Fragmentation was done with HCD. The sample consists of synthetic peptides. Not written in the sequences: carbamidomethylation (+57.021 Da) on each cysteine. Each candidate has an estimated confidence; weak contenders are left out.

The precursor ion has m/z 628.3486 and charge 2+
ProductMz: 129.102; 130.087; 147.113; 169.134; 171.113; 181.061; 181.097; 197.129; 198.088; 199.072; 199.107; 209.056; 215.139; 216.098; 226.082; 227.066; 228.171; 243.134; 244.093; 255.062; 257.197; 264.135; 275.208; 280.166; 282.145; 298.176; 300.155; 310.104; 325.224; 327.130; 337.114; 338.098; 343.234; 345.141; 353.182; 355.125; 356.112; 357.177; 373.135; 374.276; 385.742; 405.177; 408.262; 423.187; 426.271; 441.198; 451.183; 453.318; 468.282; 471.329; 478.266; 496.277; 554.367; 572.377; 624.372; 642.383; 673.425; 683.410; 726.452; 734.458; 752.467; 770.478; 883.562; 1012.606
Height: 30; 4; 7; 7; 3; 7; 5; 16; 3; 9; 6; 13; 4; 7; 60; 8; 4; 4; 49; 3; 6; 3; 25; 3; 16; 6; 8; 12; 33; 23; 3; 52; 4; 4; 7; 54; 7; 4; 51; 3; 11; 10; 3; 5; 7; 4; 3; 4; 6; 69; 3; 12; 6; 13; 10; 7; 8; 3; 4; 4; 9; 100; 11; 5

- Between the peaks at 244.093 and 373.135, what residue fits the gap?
  A gap of 129.042 fits glutamate (E), residue mass 129.043.

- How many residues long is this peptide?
  A total of 11 residues.

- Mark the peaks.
  147.113 → y1
275.208 → y2
374.276 → y3
471.329 → y4
572.377 → y5
673.425 → y6
770.478 → y7
385.742 → y7^2
883.562 → y8
1012.606 → y9
244.093 → b2
373.135 → b3
129.102 → y1-H2O
130.087 → y1-NH3
257.197 → y2-H2O
453.318 → y4-H2O
554.367 → y5-H2O
752.467 → y7-H2O
226.082 → b2-H2O
227.066 → b2-NH3
355.125 → b3-H2O
356.112 → b3-NH3
216.098 → a2
345.141 → a3
169.134 → int(PV-CO)
171.113 → int(PT-CO)
181.097 → int(PT-H2O)
197.129 → int(PV)
199.107 → int(PT)
215.139 → int(EL-CO)
228.171 → int(VK)
243.134 → int(EL)
280.166 → int(TPV-H2O)
282.145 → int(PTT-H2O)
298.176 → int(TPV)
300.155 → int(PTT)
325.224 → int(PVK)
357.177 → int(NEL)
426.271 → int(TPVK)
496.277 → int(PTTPV)
624.372 → int(PTTPVK)

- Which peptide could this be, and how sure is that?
  #1 ENELPTTPVKK [99%]

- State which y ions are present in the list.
  y1, y2, y3, y4, y5, y6, y7, y8 and y9.

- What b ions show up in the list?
  b2 and b3.